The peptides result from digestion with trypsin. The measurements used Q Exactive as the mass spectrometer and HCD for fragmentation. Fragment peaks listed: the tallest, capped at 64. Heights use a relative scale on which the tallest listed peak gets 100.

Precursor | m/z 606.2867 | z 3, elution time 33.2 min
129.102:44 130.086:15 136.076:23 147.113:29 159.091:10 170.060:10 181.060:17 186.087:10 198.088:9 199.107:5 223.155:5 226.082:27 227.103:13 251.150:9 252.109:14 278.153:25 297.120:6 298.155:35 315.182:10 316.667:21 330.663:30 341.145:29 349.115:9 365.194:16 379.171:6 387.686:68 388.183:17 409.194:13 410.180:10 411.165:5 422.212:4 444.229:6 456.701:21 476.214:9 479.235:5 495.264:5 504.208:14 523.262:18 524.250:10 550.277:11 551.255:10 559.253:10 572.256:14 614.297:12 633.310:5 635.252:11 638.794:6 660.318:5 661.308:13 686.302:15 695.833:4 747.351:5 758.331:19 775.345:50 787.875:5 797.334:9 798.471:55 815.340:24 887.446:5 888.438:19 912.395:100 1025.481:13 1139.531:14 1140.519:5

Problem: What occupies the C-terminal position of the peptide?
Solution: Lysine, written K.

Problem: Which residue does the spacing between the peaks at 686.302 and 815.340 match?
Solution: The separation is 129.038, consistent with glutamate (E) at residue mass 129.043.

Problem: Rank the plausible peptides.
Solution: QNANLHNLPENYMMK [99%]

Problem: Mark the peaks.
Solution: 147.11 is y1+, 278.15 is y2+, 409.19 is y3+, 572.26 is y4+, 686.30 is y5+, 815.34 is y6+, 912.40 is y7+, 456.70 is y7++, 1025.48 is y8+, 1139.53 is y9+, 638.79 is y10++, 787.88 is y13++, 129.10 is y1-H2O+, 130.09 is y1-NH3+, 797.33 is y6-H2O+, 226.08 is b2-NH3+, 297.12 is b3-NH3+, 410.18 is b4-H2O+, 411.17 is b4-NH3+, 523.26 is b5-H2O+, 524.25 is b5-NH3+, 660.32 is b6-H2O+, 661.31 is b6-NH3+, 330.66 is b6-H2O++, 775.35 is b7-NH3+, 387.69 is b7-H2O++, 887.45 is b8-H2O+, 888.44 is b8-NH3+, 444.23 is b8-H2O++, 614.30 is b11-H2O++, 695.83 is b12-H2O++, 186.09 is int NA, 199.11 is int PE-CO, 223.16 is int LH-CO, 227.10 is int PE, 251.15 is int LH, 252.11 is int HN, 341.15 is int PEN, 365.19 is int NLH, 479.24 is int NLHN, 504.21 is int PENY, 635.25 is int PENYM, 136.08 is imm(Y)

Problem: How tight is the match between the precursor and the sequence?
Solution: The theoretical value, m/z 606.2872, yields a relative error of -0.7 ppm.